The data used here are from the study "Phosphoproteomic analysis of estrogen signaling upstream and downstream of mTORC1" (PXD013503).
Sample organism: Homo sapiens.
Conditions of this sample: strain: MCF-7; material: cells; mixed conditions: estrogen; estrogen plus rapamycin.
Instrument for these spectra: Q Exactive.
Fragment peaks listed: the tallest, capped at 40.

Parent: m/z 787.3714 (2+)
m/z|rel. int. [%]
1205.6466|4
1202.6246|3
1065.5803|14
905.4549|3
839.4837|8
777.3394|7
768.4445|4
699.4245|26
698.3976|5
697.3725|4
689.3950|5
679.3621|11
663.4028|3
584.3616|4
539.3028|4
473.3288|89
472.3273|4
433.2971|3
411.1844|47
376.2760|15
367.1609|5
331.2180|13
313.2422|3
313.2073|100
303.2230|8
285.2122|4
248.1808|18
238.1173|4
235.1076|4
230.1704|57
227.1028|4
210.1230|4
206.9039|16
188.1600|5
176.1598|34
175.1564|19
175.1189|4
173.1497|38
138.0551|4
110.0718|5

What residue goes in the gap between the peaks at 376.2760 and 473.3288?
That is a gap of 97.0528, so it matches proline (P) (residue mass 97.0528).

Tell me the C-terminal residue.
Residue: lysine (K).

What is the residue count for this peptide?
Length: 9 residues.

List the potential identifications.
[TMT6plex]-T[Phospho]PEAS[Phospho]PEPK[TMT6plex]
Confidence: near certain, 99%

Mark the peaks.
230.1704 is intact tag, 376.2760 is y1, 411.1844 is b1, 473.3288 is y2, 539.3028 is b3-H3PO4, 584.3616 is y3-H2O, 699.4245 is y4, 768.4445 is y5-H3PO4, 777.3394 is b5-H3PO4, 839.4837 is y6-H3PO4, 1065.5803 is y8-H3PO4

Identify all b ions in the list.
b1.

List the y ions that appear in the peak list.
y1, y2 and y4.

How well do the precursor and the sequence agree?
The error is +2.5 ppm relative to the theoretical m/z of 787.3695.

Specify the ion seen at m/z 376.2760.
m/z 376.2760, ion y1, the last residue (K), charge 1+.